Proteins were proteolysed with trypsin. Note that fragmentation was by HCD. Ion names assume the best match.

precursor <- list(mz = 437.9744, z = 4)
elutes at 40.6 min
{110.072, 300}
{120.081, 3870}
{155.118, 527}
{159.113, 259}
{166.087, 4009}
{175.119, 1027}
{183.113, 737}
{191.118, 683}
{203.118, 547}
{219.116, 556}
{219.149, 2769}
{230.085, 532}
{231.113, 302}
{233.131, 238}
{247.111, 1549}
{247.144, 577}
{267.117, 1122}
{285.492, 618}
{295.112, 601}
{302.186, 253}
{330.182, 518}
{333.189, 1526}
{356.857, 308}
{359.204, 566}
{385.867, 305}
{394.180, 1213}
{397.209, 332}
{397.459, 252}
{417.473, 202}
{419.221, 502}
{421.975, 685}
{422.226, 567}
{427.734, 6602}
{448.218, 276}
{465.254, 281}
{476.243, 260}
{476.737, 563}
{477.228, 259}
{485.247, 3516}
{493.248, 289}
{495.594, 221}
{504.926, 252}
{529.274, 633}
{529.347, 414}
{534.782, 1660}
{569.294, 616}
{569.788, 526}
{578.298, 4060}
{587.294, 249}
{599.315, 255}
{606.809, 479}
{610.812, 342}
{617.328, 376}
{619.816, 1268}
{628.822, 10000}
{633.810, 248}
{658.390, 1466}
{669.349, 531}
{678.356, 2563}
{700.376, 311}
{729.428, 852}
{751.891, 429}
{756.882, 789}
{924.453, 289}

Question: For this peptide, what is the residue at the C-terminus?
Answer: R, arginine.

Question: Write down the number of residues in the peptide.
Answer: It has 15 residues.

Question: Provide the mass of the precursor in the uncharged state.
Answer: Result 1747.868 Da; calc: (m/z − 1.00728) × 4.

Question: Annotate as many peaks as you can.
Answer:
- 175.119: y1
- 333.189: y3
- 448.218: y4
- 359.204: y6²⁺
- 427.734: y7²⁺
- 285.492: y7³⁺
- 485.247: y8²⁺
- 534.782: y9²⁺
- 356.857: y9³⁺
- 578.298: y10²⁺
- 385.867: y10³⁺
- 628.822: y11²⁺
- 678.356: y12²⁺
- 751.891: y13²⁺
- 247.111: b2
- 394.180: b3
- 493.248: b4
- 587.294: y5-NH3
- 700.376: y6-NH3
- 419.221: y7-NH3²⁺
- 476.243: y8-H2O²⁺
- 476.737: y8-NH3²⁺
- 569.294: y10-H2O²⁺
- 569.788: y10-NH3²⁺
- 619.816: y11-H2O²⁺
- 669.349: y12-H2O²⁺
- 183.113: b2-CH4SO
- 330.182: b3-CH4SO
- 617.328: b6-CH4SO
- 219.116: a2
- 465.254: a4
- 421.975: precursor-CH4SO⁴⁺
- 219.149: FV-CO internal
- 247.144: FV internal
- 267.117: M(+15.99)F-CO internal
- 295.112: M(+15.99)F internal
- 110.072: imm H
- 120.081: imm F
- 422.226: precursor-CH4SO⁴⁺ M+1

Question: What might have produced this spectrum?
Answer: VM(+15.99)FVTSVDHLRDSAR
ID confidence: 0.99
Lower-ranked matches: none

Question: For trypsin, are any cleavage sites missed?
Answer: 1 found, after R11.

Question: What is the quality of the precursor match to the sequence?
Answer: Error +0.5 ppm vs. calculated m/z 437.9742.